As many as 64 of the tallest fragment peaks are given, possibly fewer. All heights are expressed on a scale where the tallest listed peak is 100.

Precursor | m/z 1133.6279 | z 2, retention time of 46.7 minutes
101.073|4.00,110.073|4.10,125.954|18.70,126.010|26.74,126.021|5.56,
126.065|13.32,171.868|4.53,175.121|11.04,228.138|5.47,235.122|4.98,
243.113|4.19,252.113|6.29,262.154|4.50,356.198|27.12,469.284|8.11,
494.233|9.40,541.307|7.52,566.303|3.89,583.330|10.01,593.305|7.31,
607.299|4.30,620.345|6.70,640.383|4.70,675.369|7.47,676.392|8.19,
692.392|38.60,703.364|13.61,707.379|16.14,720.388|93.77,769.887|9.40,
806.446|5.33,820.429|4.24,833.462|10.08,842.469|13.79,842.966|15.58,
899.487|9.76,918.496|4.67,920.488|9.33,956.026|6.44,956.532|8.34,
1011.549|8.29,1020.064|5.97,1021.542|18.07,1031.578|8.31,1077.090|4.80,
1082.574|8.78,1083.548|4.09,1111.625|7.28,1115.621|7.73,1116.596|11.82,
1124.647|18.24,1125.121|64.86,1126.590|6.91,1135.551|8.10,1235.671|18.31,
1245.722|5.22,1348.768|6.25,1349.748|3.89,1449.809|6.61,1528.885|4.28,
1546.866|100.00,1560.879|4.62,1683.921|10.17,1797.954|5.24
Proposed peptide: INQLNHPTLTITNVSGSTLSR
Confidence: confident, 99%
Next best: none
Monoisotopic mass: 2265.2077 Da
Backbone bonds with an ion: 16 of 20
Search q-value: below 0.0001
Source protein: Glutamine--fructose-6-phosphate aminotransferase [isomerizing] (glmS, A0A5F0MH84)
Protein positions: 361-381
Neutral mass: 2265.241 Da
Residues whose order the peaks leave open: T10-I11, G16-L19
Fragment ions: 101.07 is imm. Q; 110.07 is imm. H; 175.12 is y1; 228.14 is b2; 235.12 is internal HP; 243.11 is internal NQ; 252.11 is internal NH; 262.15 is y2; 356.20 is b3; 469.28 is b4; 566.30 is b5-NH3; 583.33 is b5; 620.35 is y6; 692.39 is a6; 703.36 is b6-NH3; 707.38 is y7; 720.39 is b6; 806.45 is y8; 833.46 is y16-H2O++; 842.47 is y16++; 842.97 is y16++ M+1; 899.49 is y17++; 918.50 is b8; 920.49 is y9; 956.03 is y18++; 956.53 is y18++ M+1; 1011.55 is y19-NH3++; 1020.06 is y19++; 1021.54 is y10; 1031.58 is b9; 1077.09 is y20++; 1125.12 is precursor-NH3++; 1235.67 is y12; 1245.72 is b11; 1348.77 is y13; 1449.81 is y14; 1546.87 is y15; 1683.92 is y16; 1797.95 is y17

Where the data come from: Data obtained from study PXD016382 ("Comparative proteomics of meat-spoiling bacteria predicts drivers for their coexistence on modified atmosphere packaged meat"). Peptides were generated by digestion with trypsin. Data were collected with HCD fragmentation on Q Exactive HF-X.